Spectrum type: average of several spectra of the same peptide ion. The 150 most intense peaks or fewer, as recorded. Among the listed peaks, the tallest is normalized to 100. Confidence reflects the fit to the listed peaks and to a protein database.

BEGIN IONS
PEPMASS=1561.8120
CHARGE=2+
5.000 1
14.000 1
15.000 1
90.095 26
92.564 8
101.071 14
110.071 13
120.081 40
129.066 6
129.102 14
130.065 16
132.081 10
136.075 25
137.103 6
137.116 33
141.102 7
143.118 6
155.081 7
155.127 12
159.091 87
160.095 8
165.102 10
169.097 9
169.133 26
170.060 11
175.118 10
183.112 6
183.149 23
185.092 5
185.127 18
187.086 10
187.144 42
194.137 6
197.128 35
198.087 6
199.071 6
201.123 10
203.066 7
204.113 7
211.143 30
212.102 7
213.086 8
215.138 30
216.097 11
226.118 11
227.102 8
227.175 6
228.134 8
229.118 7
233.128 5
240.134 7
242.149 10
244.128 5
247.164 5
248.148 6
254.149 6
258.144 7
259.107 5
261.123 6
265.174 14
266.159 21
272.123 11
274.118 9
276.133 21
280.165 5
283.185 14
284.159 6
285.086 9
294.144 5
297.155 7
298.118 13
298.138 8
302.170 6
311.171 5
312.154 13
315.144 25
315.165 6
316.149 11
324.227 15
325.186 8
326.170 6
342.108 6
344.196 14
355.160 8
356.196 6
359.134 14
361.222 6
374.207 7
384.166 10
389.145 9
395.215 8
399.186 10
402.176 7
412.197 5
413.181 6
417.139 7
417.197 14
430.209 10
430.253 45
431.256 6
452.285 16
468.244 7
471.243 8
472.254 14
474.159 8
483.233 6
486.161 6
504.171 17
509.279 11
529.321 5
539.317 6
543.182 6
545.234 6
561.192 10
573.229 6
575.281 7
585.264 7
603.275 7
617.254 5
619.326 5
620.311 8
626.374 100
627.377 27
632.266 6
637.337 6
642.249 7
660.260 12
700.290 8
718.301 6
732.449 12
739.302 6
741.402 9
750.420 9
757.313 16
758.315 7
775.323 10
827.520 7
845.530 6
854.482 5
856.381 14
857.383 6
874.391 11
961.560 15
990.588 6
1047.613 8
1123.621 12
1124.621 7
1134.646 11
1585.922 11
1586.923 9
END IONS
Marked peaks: 101.07 (Q immonium), 120.08 (F immonium), 136.08 (Y immonium), 137.12 (y1-H2O), 155.13 (y1), 159.09 (W immonium), 160.10 (W immonium isotope), 183.11 (internal LS-H2O), 183.15 (internal PL-CO), 185.09 (internal DP-CO), 187.14 (a2), 194.14 (internal GK[+8.0142]), 197.13 (b2-H2O), 198.09 (internal QS-H2O), 201.12 (internal LS), 203.07 (internal SD), 211.14 (internal PL), 213.09 (internal DP), 215.14 (b2), 216.10 (internal QS), 227.18 (internal LL), 229.12 (internal LD), 233.13 (internal YP-CO), 242.15 (internal LQ), 261.12 (internal YP), 265.17 (y2-H2O), 266.16 (y2-NH3), 272.12 (internal DGV), 276.13 (internal FQ), 283.19 (y2), 284.16 (b3-H2O), 297.16 (internal QSV-H2O), 298.14 (internal LSD-H2O), 302.17 (b3), 312.15 (internal DPV), 315.14 (internal WQ), 315.17 (internal QSV), 316.15 (internal LSD), 324.23 (internal PLL), 326.17 (internal LDP), 344.20 (internal PVF), 359.13 (internal WDG), 374.21 (internal YPL), 384.17 (internal WQS-H2O), 389.15 (internal SDW), 399.19 (b4-H2O), 402.18 (internal WQS), 417.14 (internal DWD), 417.20 (b4), 430.25 (y3), 431.26 (y3 isotope), 452.29 (internal PLLQ), 472.25 (internal PVFQ), 474.16 (internal DWDG), 504.17 (internal SDWD), 529.32 (y4), 539.32 (internal PLLQS), 575.28 (a5), 585.26 (b5-H2O), 603.28 (b5), 626.37 (y5), 627.38 (y5 isotope), 700.29 (b6-H2O), 718.30 (b6), 741.40 (y6), 757.31 (b7-H2O), 758.32 (b7-H2O isotope), 775.32 (b7), 854.48 (y7), 856.38 (b8-H2O), 857.38 (b8-H2O isotope), 874.39 (b8), 990.59 (y8), 1047.61 (y9), 1134.65 (y10), 1585.92 (y14), 1586.92 (y14 isotope)
Plausible peptides:
#1 TLSDWDGVWQSVYPLLQSGK[+8.0142]LDPVFQK[+8.0142] [very high, 99%]
Mods: a heavy SILAC label on K20 and a heavy SILAC label on K27 | Monoisotopic mass: 3121.6095 Da | Cleavages seen: 18 of 26 | Protein's organism: Escherichia coli | Stretches of unproven order: T1-L2, W9-Y13, P14-Q17

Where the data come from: Material from Escherichia coli was analysed. Tandem mass spectra were obtained by HCD.